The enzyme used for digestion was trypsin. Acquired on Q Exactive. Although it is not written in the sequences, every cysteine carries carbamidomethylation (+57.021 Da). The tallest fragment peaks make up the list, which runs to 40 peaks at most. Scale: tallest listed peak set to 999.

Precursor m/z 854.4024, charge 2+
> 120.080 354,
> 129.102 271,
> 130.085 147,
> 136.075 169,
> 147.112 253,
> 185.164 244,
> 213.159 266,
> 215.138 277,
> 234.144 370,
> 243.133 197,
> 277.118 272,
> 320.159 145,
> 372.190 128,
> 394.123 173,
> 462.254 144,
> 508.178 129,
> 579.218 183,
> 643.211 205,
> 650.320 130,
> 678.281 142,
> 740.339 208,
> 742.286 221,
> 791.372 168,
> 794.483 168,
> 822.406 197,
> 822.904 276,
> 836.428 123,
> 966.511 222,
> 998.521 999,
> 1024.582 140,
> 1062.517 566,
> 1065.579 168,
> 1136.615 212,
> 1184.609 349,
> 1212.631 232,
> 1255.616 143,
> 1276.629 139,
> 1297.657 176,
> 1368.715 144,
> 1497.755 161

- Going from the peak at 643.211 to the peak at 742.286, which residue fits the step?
  The spacing comes out at 99.075. That corresponds to valine (V), residue mass 99.068.

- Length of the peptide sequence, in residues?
  It has 15 residues.

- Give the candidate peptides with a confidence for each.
  DN[+0.9840]GM[+15.9949]HAVIIYDDLSK
How sure: highly likely

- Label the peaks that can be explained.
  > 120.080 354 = ?,
> 129.102 271 = y1-H2O,
> 130.085 147 = y1-NH3,
> 136.075 169 = Y immonium,
> 147.112 253 = y1,
> 185.164 244 = ?,
> 213.159 266 = ?,
> 215.138 277 = ?,
> 234.144 370 = y2,
> 243.133 197 = ?,
> 277.118 272 = ?,
> 320.159 145 = ?,
> 372.190 128 = ?,
> 394.123 173 = internal-YDD,
> 462.254 144 = y4,
> 508.178 129 = b5-CH4SO,
> 579.218 183 = b6-CH4SO,
> 643.211 205 = b6,
> 650.320 130 = ?,
> 678.281 142 = b7-CH4SO,
> 740.339 208 = y6,
> 742.286 221 = b7,
> 791.372 168 = ?,
> 794.483 168 = ?,
> 822.406 197 = ?,
> 822.904 276 = ?,
> 836.428 123 = ?,
> 966.511 222 = y8,
> 998.521 999 = ?,
> 1024.582 140 = ?,
> 1062.517 566 = ?,
> 1065.579 168 = y9,
> 1136.615 212 = y10,
> 1184.609 349 = ?,
> 1212.631 232 = ?,
> 1255.616 143 = ?,
> 1276.629 139 = ?,
> 1297.657 176 = ?,
> 1368.715 144 = ?,
> 1497.755 161 = ?

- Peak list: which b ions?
  b6 and b7.

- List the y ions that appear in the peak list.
  y1, y2, y4, y6, y8, y9 and y10.

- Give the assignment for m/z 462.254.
  Identity of m/z 462.254: y4 - the last 4 residues (DLSK), charge 1+.